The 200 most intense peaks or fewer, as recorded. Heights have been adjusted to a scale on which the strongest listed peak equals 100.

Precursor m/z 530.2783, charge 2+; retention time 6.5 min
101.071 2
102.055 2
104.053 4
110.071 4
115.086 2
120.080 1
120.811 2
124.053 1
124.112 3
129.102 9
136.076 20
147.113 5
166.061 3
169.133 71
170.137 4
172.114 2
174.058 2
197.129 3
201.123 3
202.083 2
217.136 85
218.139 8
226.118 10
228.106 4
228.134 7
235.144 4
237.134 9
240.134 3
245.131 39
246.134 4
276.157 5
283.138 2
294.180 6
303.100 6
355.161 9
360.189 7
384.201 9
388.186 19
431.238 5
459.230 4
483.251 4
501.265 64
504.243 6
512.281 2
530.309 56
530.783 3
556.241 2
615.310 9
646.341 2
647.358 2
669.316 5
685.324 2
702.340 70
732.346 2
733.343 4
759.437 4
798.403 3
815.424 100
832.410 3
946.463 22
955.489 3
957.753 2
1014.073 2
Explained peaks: 147.113 y1 +K | 276.157 y2 +E | 501.265 y4 +PQ | 615.310 y5 +N | 702.340 y6 +S | 815.424 y7 +I | 946.463 y8 +M | 245.131 b2 +LM | 129.102 y1-H2O | 483.251 y4-H2O | 798.403 y7-NH3 | 217.136 a2 | 201.123 internal IS | 202.083 internal SN | 226.118 internal PQ | 355.161 internal PQE | 101.071 Imm-Q | 102.055 Imm-E | 104.053 Imm-M | 218.139 a2 iso1 | 246.134 b2 iso1
Top hit: LMISNPQEK
Conf.: 99%
Close rivals: -
Mass error: -0.9 ppm | Explained intensity: 60% | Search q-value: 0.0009 | Residues the ladder does not order: P6-Q7

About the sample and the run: The protein sample was treated with trypsin for digestion. Instrument for these spectra: Orbitrap Fusion Lumos.